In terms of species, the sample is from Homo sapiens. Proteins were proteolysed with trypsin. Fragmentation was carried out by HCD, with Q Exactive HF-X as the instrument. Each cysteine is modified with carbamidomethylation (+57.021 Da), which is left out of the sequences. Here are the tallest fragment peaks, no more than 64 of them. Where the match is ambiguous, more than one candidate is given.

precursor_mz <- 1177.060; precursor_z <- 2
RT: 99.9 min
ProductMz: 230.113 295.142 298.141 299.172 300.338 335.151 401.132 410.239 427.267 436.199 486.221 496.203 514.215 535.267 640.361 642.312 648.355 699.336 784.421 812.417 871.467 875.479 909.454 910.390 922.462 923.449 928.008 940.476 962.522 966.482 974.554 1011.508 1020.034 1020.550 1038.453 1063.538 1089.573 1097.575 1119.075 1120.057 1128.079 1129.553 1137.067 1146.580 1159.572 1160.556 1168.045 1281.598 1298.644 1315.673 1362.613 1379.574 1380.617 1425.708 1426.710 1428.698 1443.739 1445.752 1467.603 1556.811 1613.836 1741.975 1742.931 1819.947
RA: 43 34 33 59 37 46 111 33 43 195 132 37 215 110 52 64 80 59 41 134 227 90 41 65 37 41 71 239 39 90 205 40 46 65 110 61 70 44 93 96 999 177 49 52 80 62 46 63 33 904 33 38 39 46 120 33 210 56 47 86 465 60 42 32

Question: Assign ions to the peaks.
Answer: [(335.151, "y2 +CR"), (436.199, "y3 +T"), (535.267, "y4 +V"), (648.355, "y5 +L"), (875.479, "y7 +NL"), (974.554, "y8 +V"), (1089.573, "y9 +D"), (1315.673, "y11 +PE"), (1443.739, "y12 +Q"), (1556.811, "y13 +L"), (1613.836, "y14 +G"), (871.467, "y15^2 +K"), (928.008, "y16^2 +I"), (1011.508, "y17^2 +S(+79.97)"), (910.390, "b8"), (1038.453, "b9 +Q"), (1379.574, "b12 +PED"), (1298.644, "y11-17"), (1425.708, "y12-18"), (1426.710, "y12-17"), (962.522, "y17-98^2"), (1020.034, "y18-98^2"), (401.132, "b4-98"), (514.215, "b5-98"), (642.312, "b6-98"), (699.336, "b7-98"), (812.417, "b8-98"), (940.476, "b9-98"), (1281.598, "b12-98"), (1819.947, "b17-98"), (1128.079, "parent-98^2"), (1168.045, "parent-18^2"), (299.172, "int GLQ"), (427.267, "int KGLQ")]

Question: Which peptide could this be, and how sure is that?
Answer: SEDS(+79.97)IKGLQPEDVNLLVTCR (0.99)

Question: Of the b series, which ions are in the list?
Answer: b8, b9 and b12.

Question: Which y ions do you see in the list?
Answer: y2, y3, y4, y5, y7, y8, y9, y11, y12, y13, y14, y15, y16 and y17.